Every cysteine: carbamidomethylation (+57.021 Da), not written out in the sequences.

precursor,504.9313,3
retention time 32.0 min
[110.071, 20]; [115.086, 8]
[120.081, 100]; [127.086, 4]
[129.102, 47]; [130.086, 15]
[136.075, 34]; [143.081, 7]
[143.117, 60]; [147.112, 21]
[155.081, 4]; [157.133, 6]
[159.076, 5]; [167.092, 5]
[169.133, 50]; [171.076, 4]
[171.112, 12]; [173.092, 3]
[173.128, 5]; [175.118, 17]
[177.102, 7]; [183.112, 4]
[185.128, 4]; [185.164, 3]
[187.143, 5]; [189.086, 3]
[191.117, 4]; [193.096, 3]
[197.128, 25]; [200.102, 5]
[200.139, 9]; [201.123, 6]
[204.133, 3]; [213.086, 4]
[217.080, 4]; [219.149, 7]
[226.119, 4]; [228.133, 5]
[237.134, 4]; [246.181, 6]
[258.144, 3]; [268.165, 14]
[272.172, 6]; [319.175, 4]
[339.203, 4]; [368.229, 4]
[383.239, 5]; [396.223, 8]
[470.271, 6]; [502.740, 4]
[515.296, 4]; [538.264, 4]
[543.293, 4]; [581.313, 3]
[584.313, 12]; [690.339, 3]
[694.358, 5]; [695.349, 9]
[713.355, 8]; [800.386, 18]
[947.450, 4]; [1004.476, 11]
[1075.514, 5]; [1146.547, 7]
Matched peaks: y1 at 147.11 | y2 at 246.18 | y3 at 383.24 | y4 at 470.27 | y5 at 584.31 | y6 at 713.36 | y7 at 800.39 | y8 at 947.45 | y9 at 1004.48 | y9++ at 502.74 | y10 at 1075.51 | y10++ at 538.26 | y11 at 1146.55 | b2 at 171.11 | b3 at 268.17 | y1-H2O at 129.10 | y1-NH3 at 130.09 | y6-H2O at 695.35 | a2 at 143.12 | int. AA-CO at 115.09 | int. AA at 143.08 | int. PV-CO at 169.13 | int. SE-CO at 189.09 | int. PV at 197.13 | int. AAG at 200.10 | int. SE at 217.08 | int. HV at 237.13 | int. PVAA at 339.20 | int. PVAAG at 396.22 | int. PVAAGF at 543.29 | Imm-H at 110.07 | Imm-F at 120.08
Suggested sequence: GLPVAAGFSENSHVK (near certain)
Mods: none; Formula: C67H105N19O21; Calculated monoisotopic mass: 1511.7732 Da; Bonds covered: 13 of 14; Measured neutral mass: 1511.772 Da; Stretches of unproven order: G1-L2

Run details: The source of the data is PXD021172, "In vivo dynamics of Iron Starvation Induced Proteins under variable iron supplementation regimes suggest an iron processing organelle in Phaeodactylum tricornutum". Sampled organism(s): Phaeodactylum tricornutum. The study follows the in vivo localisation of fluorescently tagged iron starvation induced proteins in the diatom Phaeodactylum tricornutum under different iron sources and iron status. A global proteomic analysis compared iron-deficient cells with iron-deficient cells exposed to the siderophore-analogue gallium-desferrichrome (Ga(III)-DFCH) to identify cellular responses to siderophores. Sample details: material: cells. Enzyme: trypsin. Acquisition instrument: Q Exactive Plus.